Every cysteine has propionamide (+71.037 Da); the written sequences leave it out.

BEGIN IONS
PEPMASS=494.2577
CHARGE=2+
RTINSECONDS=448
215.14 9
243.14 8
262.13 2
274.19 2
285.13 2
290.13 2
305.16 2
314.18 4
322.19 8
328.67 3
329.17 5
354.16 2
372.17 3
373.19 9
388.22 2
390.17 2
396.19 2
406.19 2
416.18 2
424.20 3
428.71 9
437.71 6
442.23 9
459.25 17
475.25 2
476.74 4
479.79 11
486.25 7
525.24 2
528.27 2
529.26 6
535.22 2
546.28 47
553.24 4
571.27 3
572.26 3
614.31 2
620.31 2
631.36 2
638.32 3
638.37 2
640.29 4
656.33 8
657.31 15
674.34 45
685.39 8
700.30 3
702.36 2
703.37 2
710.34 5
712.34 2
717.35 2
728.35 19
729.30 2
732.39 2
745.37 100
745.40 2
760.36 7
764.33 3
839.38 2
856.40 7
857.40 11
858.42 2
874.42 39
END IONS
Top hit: LEAQSHFR (99%)
Formula: C43H66N14O13
Calculated monoisotopic mass: 986.4934 Da
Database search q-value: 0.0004
From protein: Spectrin alpha chain, non-erythrocytic 1 (SPTAN1, Q13813)
Residues: 2080-2087
Species: Homo sapiens
Termini: one end was not made by the enzyme
What each peak is: 745.37: y6; 546.28: y4; 674.34: y5; 874.42: y7; 728.35: y6-17; 459.25: y3; 657.31: y5-17; 857.40: y7-17; 373.19: y6^2+; 428.71: y7-18^2+; 442.23: b4; 215.14: a2; 656.33: y5-18; 322.19: y2; 243.14: b2; 856.40: y7-18; 437.71: y7^2+; 529.26: b5; 314.18: b3; 328.67: y5-18^2+; 372.17: int SHF; 305.16: y2-17; 528.27: y4-18; 285.13: int HF

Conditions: Biological source: Homo sapiens. Conditions of this sample: material: cerebral cortex; clinical group: chronic traumatic encephalopathy; extract: sarkosyl-insoluble fraction. Digestion protease: trypsin. Instrument of acquisition: timsTOF Pro.